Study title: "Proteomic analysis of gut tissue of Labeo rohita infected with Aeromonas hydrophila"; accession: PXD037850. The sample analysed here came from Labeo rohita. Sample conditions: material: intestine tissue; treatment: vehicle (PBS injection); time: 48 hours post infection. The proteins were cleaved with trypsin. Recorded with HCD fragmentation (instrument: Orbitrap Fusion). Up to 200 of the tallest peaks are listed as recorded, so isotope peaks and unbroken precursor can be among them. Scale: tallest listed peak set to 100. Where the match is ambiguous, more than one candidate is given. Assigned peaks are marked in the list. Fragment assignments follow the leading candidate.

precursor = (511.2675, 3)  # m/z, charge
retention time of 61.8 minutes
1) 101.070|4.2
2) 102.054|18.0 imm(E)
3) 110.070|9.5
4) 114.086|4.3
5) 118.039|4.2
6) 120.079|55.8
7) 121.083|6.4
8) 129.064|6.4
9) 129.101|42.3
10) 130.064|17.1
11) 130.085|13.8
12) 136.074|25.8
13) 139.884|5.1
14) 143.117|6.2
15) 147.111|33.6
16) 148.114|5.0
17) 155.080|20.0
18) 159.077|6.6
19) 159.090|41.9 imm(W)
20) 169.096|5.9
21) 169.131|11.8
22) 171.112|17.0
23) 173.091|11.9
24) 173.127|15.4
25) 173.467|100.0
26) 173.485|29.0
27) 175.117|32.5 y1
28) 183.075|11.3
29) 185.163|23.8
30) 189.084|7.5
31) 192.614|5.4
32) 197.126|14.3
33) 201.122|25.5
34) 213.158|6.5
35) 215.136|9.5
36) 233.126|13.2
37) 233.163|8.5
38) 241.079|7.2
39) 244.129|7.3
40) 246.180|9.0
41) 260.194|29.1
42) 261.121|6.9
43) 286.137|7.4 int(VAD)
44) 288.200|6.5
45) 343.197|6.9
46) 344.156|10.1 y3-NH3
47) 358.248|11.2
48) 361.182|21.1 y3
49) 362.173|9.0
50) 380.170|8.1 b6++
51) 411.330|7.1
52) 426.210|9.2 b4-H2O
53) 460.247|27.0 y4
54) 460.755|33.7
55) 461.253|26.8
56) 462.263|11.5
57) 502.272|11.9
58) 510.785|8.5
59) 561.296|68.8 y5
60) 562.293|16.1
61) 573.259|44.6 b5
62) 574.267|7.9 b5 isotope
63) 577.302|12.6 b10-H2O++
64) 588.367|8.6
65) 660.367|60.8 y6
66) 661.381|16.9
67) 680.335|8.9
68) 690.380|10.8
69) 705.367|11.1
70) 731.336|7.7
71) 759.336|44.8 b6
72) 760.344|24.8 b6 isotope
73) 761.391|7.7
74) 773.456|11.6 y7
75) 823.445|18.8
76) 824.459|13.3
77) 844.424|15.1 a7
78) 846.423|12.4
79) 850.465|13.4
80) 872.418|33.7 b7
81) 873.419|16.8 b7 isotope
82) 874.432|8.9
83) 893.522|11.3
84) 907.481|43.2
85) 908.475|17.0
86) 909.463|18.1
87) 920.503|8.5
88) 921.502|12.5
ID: RTGEEWLVTVADR
Chance of being right: 99%
Precursor error: +1.1 ppm
Explained intensity: 33%
Order not shown by the fragments: R1-E5, A11-D12